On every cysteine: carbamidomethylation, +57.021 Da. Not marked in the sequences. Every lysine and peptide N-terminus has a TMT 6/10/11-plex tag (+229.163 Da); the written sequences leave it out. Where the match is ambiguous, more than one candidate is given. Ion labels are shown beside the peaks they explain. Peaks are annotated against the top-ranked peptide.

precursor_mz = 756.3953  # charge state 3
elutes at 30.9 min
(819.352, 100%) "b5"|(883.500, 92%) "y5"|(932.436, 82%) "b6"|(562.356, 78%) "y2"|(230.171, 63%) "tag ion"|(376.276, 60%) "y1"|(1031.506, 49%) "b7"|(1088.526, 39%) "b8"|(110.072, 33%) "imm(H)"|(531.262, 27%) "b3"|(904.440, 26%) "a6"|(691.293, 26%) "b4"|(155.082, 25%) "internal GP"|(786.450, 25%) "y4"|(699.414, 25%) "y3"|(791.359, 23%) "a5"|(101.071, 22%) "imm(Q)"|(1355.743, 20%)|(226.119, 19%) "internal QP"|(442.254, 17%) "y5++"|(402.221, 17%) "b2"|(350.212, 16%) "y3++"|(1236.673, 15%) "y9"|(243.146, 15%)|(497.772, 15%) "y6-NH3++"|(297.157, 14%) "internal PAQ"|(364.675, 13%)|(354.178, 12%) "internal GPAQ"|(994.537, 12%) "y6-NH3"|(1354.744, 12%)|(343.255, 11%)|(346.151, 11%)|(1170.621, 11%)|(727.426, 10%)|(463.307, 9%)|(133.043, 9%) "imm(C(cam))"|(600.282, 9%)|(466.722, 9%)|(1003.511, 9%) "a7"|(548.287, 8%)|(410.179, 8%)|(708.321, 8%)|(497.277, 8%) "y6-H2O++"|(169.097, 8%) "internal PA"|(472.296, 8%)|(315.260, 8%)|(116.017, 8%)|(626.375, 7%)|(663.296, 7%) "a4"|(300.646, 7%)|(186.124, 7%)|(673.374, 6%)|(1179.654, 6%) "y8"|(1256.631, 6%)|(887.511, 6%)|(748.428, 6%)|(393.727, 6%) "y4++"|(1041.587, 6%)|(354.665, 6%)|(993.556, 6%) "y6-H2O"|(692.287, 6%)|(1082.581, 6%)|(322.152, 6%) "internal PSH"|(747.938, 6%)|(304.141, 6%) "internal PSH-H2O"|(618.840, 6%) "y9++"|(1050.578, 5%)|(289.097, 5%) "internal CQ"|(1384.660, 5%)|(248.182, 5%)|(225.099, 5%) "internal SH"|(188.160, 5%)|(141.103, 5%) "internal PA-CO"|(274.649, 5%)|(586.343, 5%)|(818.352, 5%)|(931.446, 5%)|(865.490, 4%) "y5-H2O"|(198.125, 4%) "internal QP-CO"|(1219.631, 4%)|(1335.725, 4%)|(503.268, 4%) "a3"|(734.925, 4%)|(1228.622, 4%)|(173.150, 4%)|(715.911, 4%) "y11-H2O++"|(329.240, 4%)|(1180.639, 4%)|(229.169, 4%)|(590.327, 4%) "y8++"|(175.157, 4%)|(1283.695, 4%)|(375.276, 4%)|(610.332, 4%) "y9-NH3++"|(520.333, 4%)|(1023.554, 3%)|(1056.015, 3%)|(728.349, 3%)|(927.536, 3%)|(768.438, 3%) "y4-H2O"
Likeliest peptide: GDECQLVGPAQPSHWK (confidence 0.99)
Matched intensity: 75%
Source protein: Plectin (PLEC, Q15149)
Position in protein: 962-977
Species: Homo sapiens
Residues the ladder does not order: G1-D2, P9-Q11

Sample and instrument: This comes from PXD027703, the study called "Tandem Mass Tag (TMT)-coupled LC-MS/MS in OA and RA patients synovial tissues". The sample originates from Homo sapiens. The sample: run type: fraction series; material: synovial tissue; mixed groups: rheumatoid arthritis pools and osteoarthritis pools; extract: high pH reversed-phase peptide fraction. The protease used was trypsin. Mass spectrometer: Q Exactive. Fragmentation method: HCD.